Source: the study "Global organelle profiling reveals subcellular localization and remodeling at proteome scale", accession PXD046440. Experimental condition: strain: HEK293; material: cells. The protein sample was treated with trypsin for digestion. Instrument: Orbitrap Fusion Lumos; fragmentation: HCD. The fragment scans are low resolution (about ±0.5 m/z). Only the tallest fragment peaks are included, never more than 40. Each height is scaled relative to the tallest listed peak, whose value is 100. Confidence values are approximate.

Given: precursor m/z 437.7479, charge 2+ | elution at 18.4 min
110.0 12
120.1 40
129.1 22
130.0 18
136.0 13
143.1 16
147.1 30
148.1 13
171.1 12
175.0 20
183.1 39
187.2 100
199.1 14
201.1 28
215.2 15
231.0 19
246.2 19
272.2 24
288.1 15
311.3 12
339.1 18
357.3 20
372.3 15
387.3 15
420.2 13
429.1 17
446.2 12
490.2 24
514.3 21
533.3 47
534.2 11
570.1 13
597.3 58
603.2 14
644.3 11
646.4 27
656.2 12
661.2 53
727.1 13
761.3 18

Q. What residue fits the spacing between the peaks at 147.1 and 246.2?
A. That is a gap of 99.1, so it matches valine (V) (residue mass 99.1).

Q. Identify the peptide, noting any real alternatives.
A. EVLSAEVK
Assignment confidence: 98%
Close rivals: n/a

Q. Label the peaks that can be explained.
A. [(129.1, "y1-H2O"), (147.1, "y1"), (201.1, "a2"), (246.2, "y2"), (446.2, "y4"), (533.3, "y5"), (534.2, "y5 isotope"), (646.4, "y6")]

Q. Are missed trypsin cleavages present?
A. Missed sites: 0.